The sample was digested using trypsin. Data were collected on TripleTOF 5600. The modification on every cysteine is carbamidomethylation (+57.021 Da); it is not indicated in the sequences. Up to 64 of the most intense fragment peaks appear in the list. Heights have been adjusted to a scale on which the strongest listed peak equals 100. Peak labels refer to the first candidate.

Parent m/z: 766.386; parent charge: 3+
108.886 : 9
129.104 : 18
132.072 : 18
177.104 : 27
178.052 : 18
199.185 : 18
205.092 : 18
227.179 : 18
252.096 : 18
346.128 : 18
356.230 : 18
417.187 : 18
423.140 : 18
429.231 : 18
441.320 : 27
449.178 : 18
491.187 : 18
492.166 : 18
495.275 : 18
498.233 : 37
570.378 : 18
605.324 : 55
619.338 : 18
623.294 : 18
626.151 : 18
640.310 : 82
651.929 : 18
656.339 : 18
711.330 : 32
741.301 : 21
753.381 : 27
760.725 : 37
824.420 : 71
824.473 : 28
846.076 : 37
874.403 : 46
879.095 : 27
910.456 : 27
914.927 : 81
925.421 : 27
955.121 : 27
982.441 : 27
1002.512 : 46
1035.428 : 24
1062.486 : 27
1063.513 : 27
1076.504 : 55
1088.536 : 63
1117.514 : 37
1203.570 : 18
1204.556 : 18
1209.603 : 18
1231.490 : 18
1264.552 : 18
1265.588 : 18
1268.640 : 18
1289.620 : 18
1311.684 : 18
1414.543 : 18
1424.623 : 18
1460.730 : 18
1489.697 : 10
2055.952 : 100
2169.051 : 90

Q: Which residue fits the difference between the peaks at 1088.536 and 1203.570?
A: Gap 115.034: aspartate (D), residue mass 115.027.

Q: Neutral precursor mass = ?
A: M = (m/z − 1.00728) × 3 = 2296.136 Da.

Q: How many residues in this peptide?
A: The peptide has 19 residues.

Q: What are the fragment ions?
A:
m/z 640.310: y5
m/z 753.381: y6
m/z 824.420: y7
m/z 1088.536: y9
m/z 1203.570: y10
m/z 914.927: y15 2+
m/z 2055.952: y17
m/z 2169.051: y18
m/z 356.230: b3
m/z 1209.603: b10
m/z 605.324: b10 2+
m/z 1076.504: y18-NH3 2+
m/z 1002.512: b17-H2O 2+
m/z 760.725: precursor-NH3 3+
m/z 498.233: internal-PRDE

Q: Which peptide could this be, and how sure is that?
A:
#1 KLNIPRDEQDTYAINSYTR (99%)

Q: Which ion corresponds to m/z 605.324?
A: At m/z 605.324 the ion is b10 2+, which denotes the first 10 residues (KLNIPRDEQD), charge 2+.

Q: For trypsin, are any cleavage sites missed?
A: Yes; the enzyme missed 2, after K1 and R6.